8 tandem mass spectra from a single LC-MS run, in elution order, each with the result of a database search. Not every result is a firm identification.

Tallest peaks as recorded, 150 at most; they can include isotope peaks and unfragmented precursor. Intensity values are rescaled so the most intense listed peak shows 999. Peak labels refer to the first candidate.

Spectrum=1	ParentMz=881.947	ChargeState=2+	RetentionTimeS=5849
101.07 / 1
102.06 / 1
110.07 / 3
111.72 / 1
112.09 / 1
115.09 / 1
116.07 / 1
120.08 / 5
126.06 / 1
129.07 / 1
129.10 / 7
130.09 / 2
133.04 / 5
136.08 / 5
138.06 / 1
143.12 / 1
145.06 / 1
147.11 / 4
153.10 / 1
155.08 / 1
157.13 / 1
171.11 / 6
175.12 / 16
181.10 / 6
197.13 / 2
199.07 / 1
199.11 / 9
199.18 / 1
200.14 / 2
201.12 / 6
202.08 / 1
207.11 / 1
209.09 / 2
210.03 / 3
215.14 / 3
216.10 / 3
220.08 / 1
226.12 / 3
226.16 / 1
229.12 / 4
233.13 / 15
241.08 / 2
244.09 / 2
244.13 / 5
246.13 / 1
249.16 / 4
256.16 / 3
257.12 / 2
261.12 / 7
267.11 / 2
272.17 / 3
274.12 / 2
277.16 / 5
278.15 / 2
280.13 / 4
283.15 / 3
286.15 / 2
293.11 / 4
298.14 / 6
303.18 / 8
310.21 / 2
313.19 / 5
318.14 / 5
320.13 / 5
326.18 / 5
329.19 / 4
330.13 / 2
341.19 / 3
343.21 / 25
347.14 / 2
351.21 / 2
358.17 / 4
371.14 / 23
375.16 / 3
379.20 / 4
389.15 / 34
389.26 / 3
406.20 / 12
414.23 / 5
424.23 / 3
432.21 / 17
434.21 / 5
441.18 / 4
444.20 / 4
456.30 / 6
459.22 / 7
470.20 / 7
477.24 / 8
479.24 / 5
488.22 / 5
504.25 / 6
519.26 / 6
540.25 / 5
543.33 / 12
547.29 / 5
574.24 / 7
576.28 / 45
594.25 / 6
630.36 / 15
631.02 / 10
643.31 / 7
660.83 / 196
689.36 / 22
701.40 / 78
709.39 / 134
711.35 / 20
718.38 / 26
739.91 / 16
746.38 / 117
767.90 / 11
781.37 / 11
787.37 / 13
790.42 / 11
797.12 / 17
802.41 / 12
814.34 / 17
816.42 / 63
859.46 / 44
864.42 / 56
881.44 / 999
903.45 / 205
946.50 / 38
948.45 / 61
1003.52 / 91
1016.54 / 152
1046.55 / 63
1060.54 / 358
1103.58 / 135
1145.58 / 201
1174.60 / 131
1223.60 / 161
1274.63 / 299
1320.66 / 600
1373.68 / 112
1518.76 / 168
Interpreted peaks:
mz,ion
175.12,y(1) +R
303.18,y(3) +GA
519.26,y(5) +SE
576.28,y(6) +G
689.36,y(7) +L
746.38,y(8) +G
859.46,y(9) +L
946.50,y(10) +S
1003.52,y(11) +G
1060.54,y(12) +G
1223.60,y(13) +Y
1320.66,y(14) +P
660.83,y(14)^2
711.35,y(15)^2 +T
1518.76,y(16) +P
145.06,b(2) +SG
244.13,b(3) +V
341.19,b(4) +P
226.12,b(3)-H2O
313.19,a(4)
101.07,int(GA-CO)
129.07,int(GA)
143.12,int(LG-CO)
171.11,int(LG)
181.10,int(PT-H2O)
197.13,int(VP)
199.11,int(PT)
201.12,int(SL)
202.08,int(GGS)
233.13,int(PY-CO)
261.12,int(PY)
318.14,int(PYG)
102.06,imm E
112.09,imm R-NH3
136.08,imm Y
Possible identities:
1. SGVPTPYGGSLGLGSEGAR with an M+1 precursor	99%

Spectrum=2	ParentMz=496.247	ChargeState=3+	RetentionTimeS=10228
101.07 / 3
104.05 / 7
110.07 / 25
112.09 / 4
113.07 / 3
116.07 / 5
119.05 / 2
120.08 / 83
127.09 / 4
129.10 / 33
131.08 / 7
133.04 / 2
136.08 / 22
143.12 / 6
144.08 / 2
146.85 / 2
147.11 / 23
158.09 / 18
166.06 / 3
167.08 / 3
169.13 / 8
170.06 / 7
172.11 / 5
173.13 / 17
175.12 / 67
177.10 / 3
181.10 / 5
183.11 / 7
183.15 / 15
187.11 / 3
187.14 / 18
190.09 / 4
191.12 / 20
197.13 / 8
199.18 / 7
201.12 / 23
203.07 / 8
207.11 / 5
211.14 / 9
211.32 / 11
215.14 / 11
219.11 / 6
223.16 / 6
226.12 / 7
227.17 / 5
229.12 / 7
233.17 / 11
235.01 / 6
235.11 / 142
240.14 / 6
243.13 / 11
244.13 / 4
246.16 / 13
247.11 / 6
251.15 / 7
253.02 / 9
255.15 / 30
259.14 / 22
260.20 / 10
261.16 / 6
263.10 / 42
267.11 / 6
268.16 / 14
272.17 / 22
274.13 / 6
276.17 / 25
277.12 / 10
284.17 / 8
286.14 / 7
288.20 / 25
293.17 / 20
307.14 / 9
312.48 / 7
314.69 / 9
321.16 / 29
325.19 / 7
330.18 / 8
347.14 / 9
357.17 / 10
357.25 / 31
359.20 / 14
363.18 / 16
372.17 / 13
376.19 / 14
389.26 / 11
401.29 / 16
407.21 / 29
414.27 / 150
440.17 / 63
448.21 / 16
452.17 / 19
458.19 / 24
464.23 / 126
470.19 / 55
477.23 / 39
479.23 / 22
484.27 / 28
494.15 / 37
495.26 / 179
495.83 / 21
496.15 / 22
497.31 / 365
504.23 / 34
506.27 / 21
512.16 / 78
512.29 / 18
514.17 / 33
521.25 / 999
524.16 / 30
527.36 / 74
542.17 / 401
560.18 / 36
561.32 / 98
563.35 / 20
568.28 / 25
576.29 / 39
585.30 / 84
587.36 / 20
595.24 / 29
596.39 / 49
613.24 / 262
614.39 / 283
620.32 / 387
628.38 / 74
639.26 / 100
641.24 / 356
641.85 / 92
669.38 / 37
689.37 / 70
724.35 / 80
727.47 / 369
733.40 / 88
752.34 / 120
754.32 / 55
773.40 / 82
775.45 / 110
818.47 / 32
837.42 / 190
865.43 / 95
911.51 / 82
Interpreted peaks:
mz,ion
175.12,y(1) +R
276.17,y(2) +T
407.21,y(3) +M
464.23,y(4) +G
521.25,y(5) +G
620.32,y(6) +V
733.40,y(7) +L
203.07,b(2) +SD
542.17,b(5) +LSD(+23.96)
641.24,b(6) +V
754.32,b(7) +I
158.09,y(1)-NH3
259.14,y(2)-NH3
504.23,y(5)-NH3
524.16,b(5)-H2O
514.17,a(5)
613.24,a(6)
173.13,int(LS-CO)
183.11,int(LS-H2O)
199.18,int(IL-CO)
201.12,int(LS)
227.17,int(IL)
229.12,int(DL)
347.14,int(GGMT)
104.05,imm M
112.09,imm R-NH3
Possible identities:
1. SDLSDVILVGGMTR plus an aluminium ion in place of three protons (+23.958 Da), site not determined	90%

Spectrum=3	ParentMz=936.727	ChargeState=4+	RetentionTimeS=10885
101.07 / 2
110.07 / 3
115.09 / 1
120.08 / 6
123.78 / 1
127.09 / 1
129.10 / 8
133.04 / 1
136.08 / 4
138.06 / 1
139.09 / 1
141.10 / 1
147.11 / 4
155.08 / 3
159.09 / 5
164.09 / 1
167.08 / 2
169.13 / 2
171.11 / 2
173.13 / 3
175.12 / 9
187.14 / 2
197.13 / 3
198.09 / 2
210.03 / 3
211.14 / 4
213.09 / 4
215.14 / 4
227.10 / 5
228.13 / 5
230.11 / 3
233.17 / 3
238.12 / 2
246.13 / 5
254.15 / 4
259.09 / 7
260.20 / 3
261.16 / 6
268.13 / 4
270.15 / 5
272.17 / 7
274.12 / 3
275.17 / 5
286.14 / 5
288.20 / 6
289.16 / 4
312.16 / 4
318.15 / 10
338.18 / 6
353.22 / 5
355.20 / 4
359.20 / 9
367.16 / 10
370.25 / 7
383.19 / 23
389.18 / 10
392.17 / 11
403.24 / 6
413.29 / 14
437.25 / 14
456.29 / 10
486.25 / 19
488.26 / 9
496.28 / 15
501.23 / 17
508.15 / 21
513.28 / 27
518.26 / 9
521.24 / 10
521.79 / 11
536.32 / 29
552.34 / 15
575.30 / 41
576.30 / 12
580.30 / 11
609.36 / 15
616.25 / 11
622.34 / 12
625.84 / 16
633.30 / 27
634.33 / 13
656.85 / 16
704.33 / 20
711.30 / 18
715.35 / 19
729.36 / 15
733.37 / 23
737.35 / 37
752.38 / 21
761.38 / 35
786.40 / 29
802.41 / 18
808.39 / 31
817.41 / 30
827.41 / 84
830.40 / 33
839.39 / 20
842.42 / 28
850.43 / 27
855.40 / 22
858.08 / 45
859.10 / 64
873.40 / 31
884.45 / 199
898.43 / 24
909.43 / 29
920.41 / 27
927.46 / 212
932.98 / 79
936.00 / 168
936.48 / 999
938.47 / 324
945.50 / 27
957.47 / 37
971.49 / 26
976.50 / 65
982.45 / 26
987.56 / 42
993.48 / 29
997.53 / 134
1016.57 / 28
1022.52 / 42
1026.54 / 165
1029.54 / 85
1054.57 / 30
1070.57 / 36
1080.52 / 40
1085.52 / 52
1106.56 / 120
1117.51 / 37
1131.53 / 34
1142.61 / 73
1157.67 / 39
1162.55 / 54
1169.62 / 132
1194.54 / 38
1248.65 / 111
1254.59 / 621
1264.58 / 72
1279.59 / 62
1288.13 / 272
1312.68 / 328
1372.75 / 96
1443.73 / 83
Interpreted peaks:
mz,ion
175.12,y(1) +R
359.20,y(3) +PS
827.41,y(7)
884.45,y(8) +G
997.53,y(9) +L
932.98,y(17)^2
622.34,y(17)^3
976.50,y(18)^2 +S
1162.55,y(21)^2 +DEQ
1288.13,y(24)^2 +PGP
859.10,y(24)^3
370.25,b(3) +KQL
521.24,b(4) +C(+47.98)
634.33,b(5) +L
971.49,b(8) +SLH
486.25,b(8)^2
1070.57,b(9) +V
1169.62,b(10) +V
228.13,y(4)-NH3^2
1279.59,y(24)-NH3^2
353.22,b(3)-NH3
704.33,b(6)-NH3
817.41,b(7)-NH3
254.15,int(VPG)
338.18,int(SLH)
367.16,int(PGPD)
437.25,int(SLHV)
101.07,imm Q
110.07,imm H
Possible identities:
1. KQLC(+47.98)LSLHVVPGPDEQSPALAEEEKLGPEEIPSR	35%

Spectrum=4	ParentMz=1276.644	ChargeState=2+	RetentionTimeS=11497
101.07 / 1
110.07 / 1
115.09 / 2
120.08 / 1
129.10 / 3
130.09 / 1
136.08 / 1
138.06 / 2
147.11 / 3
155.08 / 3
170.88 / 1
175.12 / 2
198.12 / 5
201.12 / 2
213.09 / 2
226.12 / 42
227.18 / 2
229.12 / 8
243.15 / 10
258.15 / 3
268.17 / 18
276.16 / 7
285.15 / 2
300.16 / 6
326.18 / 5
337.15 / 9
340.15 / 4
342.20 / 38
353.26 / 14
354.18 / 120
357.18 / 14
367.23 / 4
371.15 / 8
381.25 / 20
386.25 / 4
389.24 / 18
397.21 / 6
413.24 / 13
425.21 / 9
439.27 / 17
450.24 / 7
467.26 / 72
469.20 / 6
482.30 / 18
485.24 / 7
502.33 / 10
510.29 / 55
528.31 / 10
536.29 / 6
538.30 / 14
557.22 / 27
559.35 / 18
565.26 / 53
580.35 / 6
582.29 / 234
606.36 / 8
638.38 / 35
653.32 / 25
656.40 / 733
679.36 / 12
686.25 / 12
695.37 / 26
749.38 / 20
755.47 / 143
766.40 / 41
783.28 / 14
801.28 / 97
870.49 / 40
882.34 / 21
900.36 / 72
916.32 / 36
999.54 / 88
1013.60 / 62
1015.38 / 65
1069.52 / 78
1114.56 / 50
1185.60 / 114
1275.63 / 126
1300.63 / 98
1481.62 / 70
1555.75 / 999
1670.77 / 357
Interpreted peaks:
mz,ion
147.11,y(1) +K
276.16,y(2) +E
389.24,y(3) +L
502.33,y(4) +L
559.35,y(5) +G
656.40,y(6) +P
755.47,y(7) +V
870.49,y(8) +D
999.54,y(9) +E
1114.56,y(10) +D
1185.60,y(11) +A
1300.63,y(12) +D
1555.75,y(15) +PSA
1670.77,y(16) +D
229.12,b(2) +LD
342.20,b(3) +L
413.24,b(4) +A
510.29,b(5) +P
766.40,b(7) +QQ
129.10,y(1)-H2O
130.09,y(1)-NH3
258.15,y(2)-H2O
638.38,y(6)-H2O
749.38,b(7)-NH3
201.12,a(2)
482.30,a(5)
155.08,int(PG)
198.12,int(PQ-CO)
213.09,int(DP)
226.12,int(PQ)
227.18,int(LL)
268.17,int(PGL)
300.16,int(DLA)
354.18,int(PQQ)
357.18,int(QID)
367.23,int(VPGL)
371.15,int(DPSA)
381.25,int(PGLL)
397.21,int(DLAP)
425.21,int(APQQ)
467.26,int(PQQI)
485.24,int(QQID)
557.22,int(PSADAD)
582.29,int(PQQID)
101.07,imm Q
Possible identities:
1. LDLAPQQIDPSADADEDVPGLLEK with an M+3 precursor	99%

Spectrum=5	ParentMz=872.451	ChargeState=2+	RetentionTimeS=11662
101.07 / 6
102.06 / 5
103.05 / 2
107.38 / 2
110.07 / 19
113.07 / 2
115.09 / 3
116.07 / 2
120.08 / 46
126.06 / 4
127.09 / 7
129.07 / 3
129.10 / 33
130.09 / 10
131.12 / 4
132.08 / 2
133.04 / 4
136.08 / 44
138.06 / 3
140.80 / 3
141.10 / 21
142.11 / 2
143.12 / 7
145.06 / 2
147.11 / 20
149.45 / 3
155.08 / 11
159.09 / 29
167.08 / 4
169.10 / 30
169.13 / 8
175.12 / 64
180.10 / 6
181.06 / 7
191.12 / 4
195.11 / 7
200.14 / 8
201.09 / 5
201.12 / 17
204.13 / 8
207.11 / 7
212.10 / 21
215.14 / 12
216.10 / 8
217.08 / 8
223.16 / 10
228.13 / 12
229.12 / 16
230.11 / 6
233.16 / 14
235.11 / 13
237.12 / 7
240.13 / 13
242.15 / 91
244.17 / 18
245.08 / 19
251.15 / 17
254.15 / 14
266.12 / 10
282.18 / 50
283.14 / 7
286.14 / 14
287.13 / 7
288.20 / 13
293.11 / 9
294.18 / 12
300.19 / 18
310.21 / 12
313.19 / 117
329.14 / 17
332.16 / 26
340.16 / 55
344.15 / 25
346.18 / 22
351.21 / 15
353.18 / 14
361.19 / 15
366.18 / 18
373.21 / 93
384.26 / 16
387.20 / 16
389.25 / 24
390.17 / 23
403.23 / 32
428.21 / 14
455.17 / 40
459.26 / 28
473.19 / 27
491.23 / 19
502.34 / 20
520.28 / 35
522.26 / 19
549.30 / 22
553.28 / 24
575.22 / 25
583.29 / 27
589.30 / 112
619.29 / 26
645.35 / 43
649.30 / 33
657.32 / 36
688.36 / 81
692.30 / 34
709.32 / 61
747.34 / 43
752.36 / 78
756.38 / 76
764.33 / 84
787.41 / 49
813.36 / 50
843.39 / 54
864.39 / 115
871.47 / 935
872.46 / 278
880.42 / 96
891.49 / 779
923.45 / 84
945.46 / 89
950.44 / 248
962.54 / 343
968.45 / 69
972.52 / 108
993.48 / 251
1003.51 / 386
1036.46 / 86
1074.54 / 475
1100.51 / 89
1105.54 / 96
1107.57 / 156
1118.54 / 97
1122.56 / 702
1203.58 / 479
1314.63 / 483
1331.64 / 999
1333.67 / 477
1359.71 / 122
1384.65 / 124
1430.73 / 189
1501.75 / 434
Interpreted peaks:
mz,ion
175.12,y(1) +R
403.23,y(3) +LD
589.30,y(5) +GE
688.36,y(6) +V
1003.51,y(9) +SEV
1074.54,y(10) +A
1203.58,y(11) +E
1331.64,y(12) +Q
1430.73,y(13) +V
1501.75,y(14) +A
242.15,b(2) +LQ
313.19,b(3) +A
1314.63,y(12)-NH3
657.32,y(12)-H2O^2
286.14,int(VGE)
329.14,int(QEA)
101.07,imm Q
102.06,imm E
Possible identities:
1. LQAVQEASEVVGELDR with an M+1 precursor	99%

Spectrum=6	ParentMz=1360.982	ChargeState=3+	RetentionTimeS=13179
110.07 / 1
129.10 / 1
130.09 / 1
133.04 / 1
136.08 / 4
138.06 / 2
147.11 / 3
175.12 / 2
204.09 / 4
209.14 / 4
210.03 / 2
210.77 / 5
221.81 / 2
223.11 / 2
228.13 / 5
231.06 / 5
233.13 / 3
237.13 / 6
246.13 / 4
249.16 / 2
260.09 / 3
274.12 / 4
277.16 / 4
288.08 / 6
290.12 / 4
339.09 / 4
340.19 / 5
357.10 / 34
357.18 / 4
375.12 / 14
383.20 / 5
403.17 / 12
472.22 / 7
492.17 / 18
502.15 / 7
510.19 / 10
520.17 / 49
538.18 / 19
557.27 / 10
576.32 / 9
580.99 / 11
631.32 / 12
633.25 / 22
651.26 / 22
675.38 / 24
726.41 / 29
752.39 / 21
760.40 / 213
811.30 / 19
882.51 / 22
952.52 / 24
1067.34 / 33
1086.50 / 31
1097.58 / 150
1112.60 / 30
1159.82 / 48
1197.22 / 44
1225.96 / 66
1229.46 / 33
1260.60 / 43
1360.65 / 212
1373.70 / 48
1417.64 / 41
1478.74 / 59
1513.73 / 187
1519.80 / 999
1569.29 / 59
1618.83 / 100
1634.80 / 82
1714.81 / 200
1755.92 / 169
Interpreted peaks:
mz,ion
147.11,y(1) +K
726.41,y(7)
882.51,y(8) +R
1112.60,y(10) +TE
1519.80,y(13) +PYF
760.40,y(13)^2
1618.83,y(14) +V
1755.92,y(15) +H
1097.58,y(19)^2
1513.73,y(27)^2
1634.80,y(29)^2 +LE
1714.81,y(30)^2 +C(+57.02)
231.06,b(2) +DD
288.08,b(3) +G
375.12,b(4) +S
538.18,b(5) +Y
651.26,b(6) +I
811.30,b(7) +C(+57.02)
129.10,y(1)-H2O
130.09,y(1)-NH3
357.10,b(4)-H2O
520.17,b(5)-H2O
633.25,b(6)-H2O
260.09,a(3)
209.14,int(VH-CO)
237.13,int(VH)
246.13,int(IC(+57.02)-CO)
274.12,int(IC(+57.02))
340.19,int(EPL)
675.38,int(PLEVHV)
110.07,imm H
133.04,imm C(cam)
136.08,imm Y
Possible identities:
1. DDGSYIC(+57.02)LEATDQ(+0.98)ETGEPLEVHVPYFTERPPSNAIK with an M+2 precursor	70%
2. DDGSYIC(+57.02)LEATDQETGEPLEVHVPYFTERPPSNAIK with an M+3 precursor	15%
Either deamidation, or the instrument picked a heavier isotope.

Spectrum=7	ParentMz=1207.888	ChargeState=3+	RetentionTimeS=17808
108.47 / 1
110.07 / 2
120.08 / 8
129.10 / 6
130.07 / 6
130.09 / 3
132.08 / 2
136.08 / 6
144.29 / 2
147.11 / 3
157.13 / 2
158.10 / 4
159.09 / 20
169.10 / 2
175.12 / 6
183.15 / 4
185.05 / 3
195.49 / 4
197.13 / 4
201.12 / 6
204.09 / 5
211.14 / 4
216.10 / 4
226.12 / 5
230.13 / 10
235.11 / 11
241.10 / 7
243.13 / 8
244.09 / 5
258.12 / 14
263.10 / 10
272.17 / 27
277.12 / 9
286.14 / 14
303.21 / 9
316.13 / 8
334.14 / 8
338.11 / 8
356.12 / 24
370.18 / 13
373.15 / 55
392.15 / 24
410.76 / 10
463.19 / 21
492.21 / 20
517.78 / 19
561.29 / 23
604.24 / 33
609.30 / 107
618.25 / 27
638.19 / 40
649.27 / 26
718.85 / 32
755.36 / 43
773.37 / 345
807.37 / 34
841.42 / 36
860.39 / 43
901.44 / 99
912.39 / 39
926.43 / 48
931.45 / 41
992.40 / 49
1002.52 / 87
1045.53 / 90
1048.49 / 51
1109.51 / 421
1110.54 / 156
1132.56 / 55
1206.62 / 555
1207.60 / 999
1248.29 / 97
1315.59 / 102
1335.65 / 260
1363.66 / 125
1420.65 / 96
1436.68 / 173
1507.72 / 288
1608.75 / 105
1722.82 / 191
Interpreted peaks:
mz,ion
147.11,y(1) +K
303.21,y(3) +GV
561.29,y(5) +EE
773.37,y(7) +PD
1002.52,y(9) +TK
1335.65,y(12) +GFE
1436.68,y(13) +T
718.85,y(13)^2
1507.72,y(14) +A
1608.75,y(15) +T
1722.82,y(16) +N
1110.54,y(21)^2
258.12,b(2) +WA
373.15,b(3) +D
649.27,b(5) +FE
992.40,b(8) +LDD
129.10,y(1)-H2O
130.09,y(1)-NH3
755.36,y(7)-H2O
1420.65,y(26)-NH3^2
230.13,a(2)
216.10,int(NT)
235.11,int(DF-CO)
243.13,int(EL)
263.10,int(DF)
277.12,int(FE)
286.14,int(LGD)
334.14,int(ADF)
392.15,int(DFE)
120.08,imm F
136.08,imm Y
159.09,imm W
Possible identities:
1. WADFELDDDYELGDLVNTATGFETKPDEEGVK with an M+3 precursor	90%

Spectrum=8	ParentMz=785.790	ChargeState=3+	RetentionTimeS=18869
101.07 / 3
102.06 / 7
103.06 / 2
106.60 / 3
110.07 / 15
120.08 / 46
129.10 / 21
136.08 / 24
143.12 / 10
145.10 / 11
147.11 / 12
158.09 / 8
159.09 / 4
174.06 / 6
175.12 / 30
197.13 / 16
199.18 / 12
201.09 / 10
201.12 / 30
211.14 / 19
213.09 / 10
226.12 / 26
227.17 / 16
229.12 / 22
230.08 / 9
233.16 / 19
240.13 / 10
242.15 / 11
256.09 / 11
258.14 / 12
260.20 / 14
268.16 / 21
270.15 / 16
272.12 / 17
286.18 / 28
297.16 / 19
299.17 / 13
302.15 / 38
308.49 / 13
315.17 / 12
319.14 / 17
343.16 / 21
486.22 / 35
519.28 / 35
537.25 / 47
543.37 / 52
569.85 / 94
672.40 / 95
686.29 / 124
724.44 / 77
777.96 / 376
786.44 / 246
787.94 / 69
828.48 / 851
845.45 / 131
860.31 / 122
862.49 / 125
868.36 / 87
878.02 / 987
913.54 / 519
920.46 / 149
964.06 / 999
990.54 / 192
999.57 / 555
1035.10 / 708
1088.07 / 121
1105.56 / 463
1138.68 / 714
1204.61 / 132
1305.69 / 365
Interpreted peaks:
mz,ion
175.12,y(1) +R
777.96,y(17)^2
828.48,y(18)^2 +T
878.02,y(19)^2 +V
913.54,y(20)^2 +A
964.06,y(21)^2 +T
999.57,y(22)^2 +A
1035.10,y(23)^2 +A
286.18,b(3) +TAI
158.09,y(1)-NH3
268.16,b(3)-H2O
145.10,a(2)
201.12,int(VT)
240.13,int(VTG-H2O)
242.15,int(GAL)
258.14,int(VTG)
315.17,int(AATA)
Possible identities:
1. TAIAATAVTGAGALAGSVALVLGSRR with an M+1 precursor	90%

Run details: Species in the dataset: Homo sapiens and Toxoplasma gondii RH. Sample details: strain: RH AP2XII-1 mAID / AP2XI-2 mAID; material: infected human foreskin fibroblast cells; genotype: AP2XII-1 and AP2XI-2 conditional double knockdown (auxin-inducible degron); treatment: indole-3-acetic acid (AP2 depletion); time: 48 h; medium: DMEM with 10% fetal bovine serum. Digested with trypsin. Measured on Q Exactive HF.